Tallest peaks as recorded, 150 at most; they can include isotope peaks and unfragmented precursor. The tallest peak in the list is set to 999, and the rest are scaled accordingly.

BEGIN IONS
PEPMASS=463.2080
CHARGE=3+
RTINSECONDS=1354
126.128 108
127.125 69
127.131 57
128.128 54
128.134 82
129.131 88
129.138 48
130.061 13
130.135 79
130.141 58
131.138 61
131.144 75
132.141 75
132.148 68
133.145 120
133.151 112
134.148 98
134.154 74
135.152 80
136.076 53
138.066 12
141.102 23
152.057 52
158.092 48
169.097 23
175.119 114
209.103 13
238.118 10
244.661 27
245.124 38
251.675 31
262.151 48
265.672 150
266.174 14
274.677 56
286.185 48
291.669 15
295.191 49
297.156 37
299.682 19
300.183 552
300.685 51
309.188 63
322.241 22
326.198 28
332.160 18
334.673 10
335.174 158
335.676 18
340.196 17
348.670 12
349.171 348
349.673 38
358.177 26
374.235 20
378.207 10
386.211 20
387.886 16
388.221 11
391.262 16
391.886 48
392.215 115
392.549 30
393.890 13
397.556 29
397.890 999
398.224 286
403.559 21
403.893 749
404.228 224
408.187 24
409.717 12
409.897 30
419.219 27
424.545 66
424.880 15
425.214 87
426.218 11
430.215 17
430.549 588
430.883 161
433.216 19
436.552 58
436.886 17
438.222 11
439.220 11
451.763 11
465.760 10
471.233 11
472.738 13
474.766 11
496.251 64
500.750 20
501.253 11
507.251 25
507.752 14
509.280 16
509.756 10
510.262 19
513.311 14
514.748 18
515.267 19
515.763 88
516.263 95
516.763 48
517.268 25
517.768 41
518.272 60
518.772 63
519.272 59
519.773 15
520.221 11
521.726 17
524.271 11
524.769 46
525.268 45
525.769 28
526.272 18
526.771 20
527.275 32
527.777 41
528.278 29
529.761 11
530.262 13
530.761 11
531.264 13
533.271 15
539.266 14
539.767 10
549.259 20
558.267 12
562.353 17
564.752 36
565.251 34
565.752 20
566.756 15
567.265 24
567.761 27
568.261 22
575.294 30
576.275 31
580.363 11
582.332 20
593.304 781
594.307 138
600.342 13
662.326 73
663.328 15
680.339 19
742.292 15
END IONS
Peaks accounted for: reporter ion 126.13, reporter ion 127.13, reporter ion 127.13, reporter ion 128.13, reporter ion 128.13, reporter ion 129.13, reporter ion 129.14, reporter ion 130.14, reporter ion 130.14, reporter ion 131.14, reporter ion 131.14, reporter ion 132.14, reporter ion 132.15, reporter ion 133.15, reporter ion 133.15, reporter ion 134.15, reporter ion 134.15, reporter ion 135.15, Y immonium 136.08, y1-17 158.09, y1 175.12, y2-17 245.12, y2 262.15, b2-98^2 265.67, b2-98^2 isotope 266.17, y5^2 297.16, internal PAY 332.16, b3-98^2 349.17, b3-98^2 isotope 349.67, y3-17 408.19, y7-98^2 409.72, y3 425.21, y3 isotope 426.22, prec-98^3 430.55, prec-98^3 isotope 430.88, b5-98^2 433.22, y4 496.25, b6-98^2 514.75, b7-98^2 558.27, y5-18 575.29, y5-17 576.28, y5 593.30, y5 isotope 594.31, y6-98 662.33, y6-98 isotope 663.33, y6-18 742.29
ID: (+304.21)-S(+79.97)RS(+79.97)PAYSR (99%)
Formula: C46[13C]7H89N15[15N]2O22P2 | Theoretical neutral mass: 1386.6019 Da | Intensity explained: 44% | From protein: Cyclin-dependent kinase 12 (CDK12, Q9NYV4) | Protein's organism: Homo sapiens | Observed mass: 1386.602 Da | Stretches of unproven order: S1-S3

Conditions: The biological source of the sample is Homo sapiens. The sample: run type: fraction series; extract: Fe-NTA phosphopeptide enrichment; fraction: 17. Enzyme used for proteolysis: trypsin. MS instrument: Orbitrap Ascend | fragmentation: HCD.